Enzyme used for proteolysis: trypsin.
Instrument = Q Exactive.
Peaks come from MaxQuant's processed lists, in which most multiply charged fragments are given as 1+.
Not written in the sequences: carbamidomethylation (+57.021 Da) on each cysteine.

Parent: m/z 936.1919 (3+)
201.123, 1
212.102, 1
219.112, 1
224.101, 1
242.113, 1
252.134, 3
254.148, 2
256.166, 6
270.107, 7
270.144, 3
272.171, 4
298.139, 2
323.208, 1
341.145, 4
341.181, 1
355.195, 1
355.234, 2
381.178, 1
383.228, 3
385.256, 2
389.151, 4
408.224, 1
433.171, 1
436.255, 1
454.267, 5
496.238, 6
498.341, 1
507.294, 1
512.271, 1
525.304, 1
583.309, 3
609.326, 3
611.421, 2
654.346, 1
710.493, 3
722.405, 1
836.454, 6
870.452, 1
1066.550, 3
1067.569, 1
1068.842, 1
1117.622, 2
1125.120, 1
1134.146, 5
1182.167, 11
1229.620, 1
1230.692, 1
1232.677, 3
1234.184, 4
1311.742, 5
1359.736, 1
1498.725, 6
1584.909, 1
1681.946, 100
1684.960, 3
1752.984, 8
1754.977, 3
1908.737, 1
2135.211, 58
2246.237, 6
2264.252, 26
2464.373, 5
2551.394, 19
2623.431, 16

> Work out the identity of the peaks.
272.171 (y2 +PR), 385.256 (y3 +L), 498.341 (y4 +L), 611.421 (y5 +L), 710.493 (y6 +V), 1117.622 (y9 +YED), 1230.692 (y10 +L), 1359.736 (y11 +E), 1584.909 (y13 +PK), 1681.946 (y14 +P), 1752.984 (y15 +A), 2135.211 (y19), 2264.252 (y20 +E), 1182.167 (y21^2 +V), 2464.373 (y22 +T), 1232.677 (y22^2), 2551.394 (y23 +S), 1311.742 (y24^2 +A), 256.166 (b3 +ALA), 870.452 (b9), 2246.237 (y20-H2O), 525.304 (b6-H2O), 654.346 (b7-H2O), 836.454 (b17-H2O^2), 201.123 (int TV), 252.134 (int PTA-H2O), 270.144 (int PTA), 323.208 (int PPK), 355.195 (int PKE), 383.228 (int PTAL), 454.267 (int PTALA)

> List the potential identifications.
ALASTVEPTALAPPKELYEDVLLLPR, very high

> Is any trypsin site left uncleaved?
Missed after K15; count 1.